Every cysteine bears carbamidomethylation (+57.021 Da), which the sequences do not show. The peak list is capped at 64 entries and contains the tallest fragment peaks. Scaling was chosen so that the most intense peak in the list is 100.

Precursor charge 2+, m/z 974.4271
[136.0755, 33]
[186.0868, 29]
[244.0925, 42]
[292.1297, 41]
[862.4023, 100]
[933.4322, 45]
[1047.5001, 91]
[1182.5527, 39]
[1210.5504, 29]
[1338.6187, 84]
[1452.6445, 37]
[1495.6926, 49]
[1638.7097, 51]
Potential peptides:
1. AYRDNLEANYQNADQY | strong, 90%
Theoretical neutral mass: 1946.8395 Da; Precursor error: +0.1 ppm; Matched intensity: 93%; Backbone bonds with an ion: 7 of 15; Measured neutral mass: 1946.840 Da; Residues whose order the peaks leave open: A1-E7, A13-D14, Q15-Y16
Identified fragments: b7+ (862.4023); b9+ (1047.5001); b11+ (1338.6187); b14+ (1638.7097); b8+ (933.4322); DQ internal (244.0925); y2-H2O+ (292.1297); a10+ (1182.5527); b12+ (1452.6445); imm Y (136.0755); b10+ (1210.5504); AN internal (186.0868)

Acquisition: Digested with trypsin. Source instrument: Q Exactive Plus.